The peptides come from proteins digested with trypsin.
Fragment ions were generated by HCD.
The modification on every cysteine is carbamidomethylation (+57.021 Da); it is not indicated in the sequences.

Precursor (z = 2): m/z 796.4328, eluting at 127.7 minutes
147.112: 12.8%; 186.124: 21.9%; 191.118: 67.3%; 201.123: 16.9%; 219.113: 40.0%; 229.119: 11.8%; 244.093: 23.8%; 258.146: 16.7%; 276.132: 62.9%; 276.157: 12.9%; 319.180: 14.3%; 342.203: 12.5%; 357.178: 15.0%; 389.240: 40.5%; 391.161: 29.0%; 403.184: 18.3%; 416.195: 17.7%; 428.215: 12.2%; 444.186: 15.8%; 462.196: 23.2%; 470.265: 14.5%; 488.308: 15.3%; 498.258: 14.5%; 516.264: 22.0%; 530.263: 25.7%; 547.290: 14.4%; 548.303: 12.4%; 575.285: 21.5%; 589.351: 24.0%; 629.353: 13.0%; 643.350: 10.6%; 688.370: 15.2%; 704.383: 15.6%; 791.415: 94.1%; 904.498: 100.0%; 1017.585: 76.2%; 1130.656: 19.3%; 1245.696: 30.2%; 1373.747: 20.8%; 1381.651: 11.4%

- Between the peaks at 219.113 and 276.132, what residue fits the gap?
  Here the gap is 57.019, a match for glycine (G) with its residue mass of 57.021.

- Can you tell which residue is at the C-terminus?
  Lysine, i.e. K.

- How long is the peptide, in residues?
  Residue count: 15.

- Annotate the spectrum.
  147.112,y_1
191.118,a_2
201.123,IS internal
219.113,b_2
229.119,DL internal
244.093,GAD internal
258.146,y_2-H2O
276.132,b_3
276.157,y_2
342.203,DLL internal
357.178,GADL internal
389.240,y_3
391.161,FGAD internal
403.184,SDTV internal
444.186,b_5-H2O
462.196,b_5
488.308,y_4
547.290,a_6
575.285,b_6
589.351,y_5
688.370,b_7
704.383,y_6
791.415,y_7
904.498,y_8
1017.585,y_9
1130.656,y_10
1245.696,y_11
1373.747,y_13

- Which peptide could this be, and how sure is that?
  AFGADLLISDTVIEK
Reliability: high, 99%

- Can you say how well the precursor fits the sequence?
  Theory gives m/z 796.4325; the error is then +0.4 ppm.